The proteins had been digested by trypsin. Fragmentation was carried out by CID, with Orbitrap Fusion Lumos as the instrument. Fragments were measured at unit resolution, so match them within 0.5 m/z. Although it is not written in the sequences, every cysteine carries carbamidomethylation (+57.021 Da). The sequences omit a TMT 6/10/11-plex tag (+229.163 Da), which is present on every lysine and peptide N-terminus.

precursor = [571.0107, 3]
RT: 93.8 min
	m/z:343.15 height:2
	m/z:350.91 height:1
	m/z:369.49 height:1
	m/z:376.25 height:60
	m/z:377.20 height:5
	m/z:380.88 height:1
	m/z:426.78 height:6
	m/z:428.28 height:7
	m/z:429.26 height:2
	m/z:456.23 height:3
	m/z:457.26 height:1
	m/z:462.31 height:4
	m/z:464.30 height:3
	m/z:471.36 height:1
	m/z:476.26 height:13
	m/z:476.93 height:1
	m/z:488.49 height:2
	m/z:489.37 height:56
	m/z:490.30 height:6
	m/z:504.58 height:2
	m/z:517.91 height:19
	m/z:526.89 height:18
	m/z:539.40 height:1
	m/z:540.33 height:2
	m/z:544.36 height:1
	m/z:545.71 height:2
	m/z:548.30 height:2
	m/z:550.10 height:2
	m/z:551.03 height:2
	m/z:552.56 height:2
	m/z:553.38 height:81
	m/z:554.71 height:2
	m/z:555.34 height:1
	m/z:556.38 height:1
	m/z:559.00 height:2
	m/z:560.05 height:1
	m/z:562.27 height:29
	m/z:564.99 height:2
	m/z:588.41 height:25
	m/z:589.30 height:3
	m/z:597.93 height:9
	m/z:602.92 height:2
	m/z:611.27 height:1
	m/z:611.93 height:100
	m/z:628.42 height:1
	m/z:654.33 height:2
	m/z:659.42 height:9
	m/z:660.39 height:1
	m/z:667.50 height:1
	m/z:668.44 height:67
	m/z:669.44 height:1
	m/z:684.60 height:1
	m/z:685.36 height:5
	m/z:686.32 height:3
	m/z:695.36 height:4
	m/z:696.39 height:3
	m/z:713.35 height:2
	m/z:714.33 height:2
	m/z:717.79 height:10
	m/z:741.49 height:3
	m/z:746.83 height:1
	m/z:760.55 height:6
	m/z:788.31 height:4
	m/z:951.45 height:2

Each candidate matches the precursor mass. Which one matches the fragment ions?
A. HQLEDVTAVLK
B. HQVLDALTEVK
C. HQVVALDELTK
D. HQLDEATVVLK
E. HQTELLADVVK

HQLEDVTAVLK, candidate A. b and y ion matches: 15 for A, 4 for B, 4 for C, 10 for D and 6 for E.

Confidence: near certain
Ions assigned: 376.25 y1, 489.37 y2, 588.41 y3, 659.42 y4, 760.55 y5, 426.78 b5^2, 951.45 b6, 476.26 b6^2, 526.89 b7^2, 562.27 b8^2, 611.93 b9^2, 668.44 b10^2, 517.91 b7-18^2, 553.38 b8-18^2, 602.92 b9-18^2, 377.20 y1 isotope, 490.30 y2 isotope, 589.30 y3 isotope, 660.39 y4 isotope